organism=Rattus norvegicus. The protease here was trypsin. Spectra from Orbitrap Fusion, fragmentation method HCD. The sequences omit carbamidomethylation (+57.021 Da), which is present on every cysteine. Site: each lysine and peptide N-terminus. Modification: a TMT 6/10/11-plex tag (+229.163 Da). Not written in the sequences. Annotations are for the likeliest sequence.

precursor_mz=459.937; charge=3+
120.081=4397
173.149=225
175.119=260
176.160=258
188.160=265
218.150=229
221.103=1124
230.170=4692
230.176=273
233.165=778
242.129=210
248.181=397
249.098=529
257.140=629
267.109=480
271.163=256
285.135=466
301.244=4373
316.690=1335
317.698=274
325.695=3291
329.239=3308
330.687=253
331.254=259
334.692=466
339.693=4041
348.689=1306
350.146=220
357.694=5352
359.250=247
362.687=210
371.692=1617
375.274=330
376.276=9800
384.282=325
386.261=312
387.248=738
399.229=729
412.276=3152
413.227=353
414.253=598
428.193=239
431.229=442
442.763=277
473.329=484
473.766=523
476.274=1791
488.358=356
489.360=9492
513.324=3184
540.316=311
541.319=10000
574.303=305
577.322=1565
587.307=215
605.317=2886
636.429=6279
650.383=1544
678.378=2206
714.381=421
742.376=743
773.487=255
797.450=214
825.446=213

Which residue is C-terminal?
Lysine (K).

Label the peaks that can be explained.
- 541.319: b3-CH4SO
- 376.276: y1
- 489.360: y2
- 636.429: y3
- 230.170: whole tag
- 120.081: F immonium
- 301.244: a1
- 329.239: b1
- 412.276: b2-CH4SO
- 605.317: b3
- 678.378: b4-CH4SO
- 476.274: b2
- 371.692: b4++
- 577.322: a3
- 742.376: b4
- 387.248: y4++
- 257.140: int. HF-CO
- 249.098: int. EH-H2O
- 267.109: int. EH
- 285.135: int. HF
- 714.381: a4
- 442.763: y5-H2O++
- 773.487: y4
- 359.250: y1-NH3
- 587.307: b3-H2O
- 825.446: b5-CH4SO
- 362.687: b4-H2O++

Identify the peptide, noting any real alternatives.
VM(+15.99)EHFIK (prob. 99%)

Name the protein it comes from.
Endoplasmic reticulum chaperone BiP (Hspa5, P06761), residues 262 to 268.

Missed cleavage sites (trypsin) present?
No.

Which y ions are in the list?
y1, y2, y3 and y4.